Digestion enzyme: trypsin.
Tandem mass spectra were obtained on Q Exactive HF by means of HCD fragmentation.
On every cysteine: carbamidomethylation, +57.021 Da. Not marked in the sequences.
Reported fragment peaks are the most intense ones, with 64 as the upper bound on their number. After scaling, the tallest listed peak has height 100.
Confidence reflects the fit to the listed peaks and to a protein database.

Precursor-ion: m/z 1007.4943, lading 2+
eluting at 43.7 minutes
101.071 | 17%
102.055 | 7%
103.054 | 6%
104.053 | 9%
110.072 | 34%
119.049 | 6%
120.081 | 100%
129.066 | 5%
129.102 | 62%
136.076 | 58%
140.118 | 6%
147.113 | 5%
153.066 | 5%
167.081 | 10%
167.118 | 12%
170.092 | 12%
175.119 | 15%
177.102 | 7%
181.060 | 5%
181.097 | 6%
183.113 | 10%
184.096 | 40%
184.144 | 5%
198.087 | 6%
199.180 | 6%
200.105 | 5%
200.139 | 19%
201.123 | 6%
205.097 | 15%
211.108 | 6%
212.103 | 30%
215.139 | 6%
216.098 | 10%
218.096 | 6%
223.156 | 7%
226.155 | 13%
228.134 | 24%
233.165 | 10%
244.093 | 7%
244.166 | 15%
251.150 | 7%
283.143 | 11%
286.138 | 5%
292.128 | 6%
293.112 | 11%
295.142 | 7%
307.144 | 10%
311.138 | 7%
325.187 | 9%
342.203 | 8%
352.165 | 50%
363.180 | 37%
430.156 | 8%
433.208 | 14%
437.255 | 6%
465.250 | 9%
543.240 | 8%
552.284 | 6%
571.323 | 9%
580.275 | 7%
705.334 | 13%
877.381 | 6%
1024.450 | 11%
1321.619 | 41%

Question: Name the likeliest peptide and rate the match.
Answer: GFFIK(succ)PTVFGDVQDGMR (99%)

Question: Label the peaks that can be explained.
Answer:
175.119  y(1)
363.180  y(3)
705.334  y(6)
877.381  y(8)
1024.450  y(9)
1321.619  y(12)
205.097  b(2)
352.165  b(3)
465.250  b(4)
177.102  a(2)
437.255  a(4)
101.071  Q immonium
104.053  M immonium
120.081  F immonium

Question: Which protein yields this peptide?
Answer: Aldehyde dehydrogenase X, mitochondrial (Aldh1b1, Q9CZS1), residues 397 to 413.

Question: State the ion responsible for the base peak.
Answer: For m/z 120.081, the assignment is F immonium: the immonium ion of phenylalanine.

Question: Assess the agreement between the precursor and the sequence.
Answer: m/z calculated: 1007.4906. Resulting error: +3.7 ppm.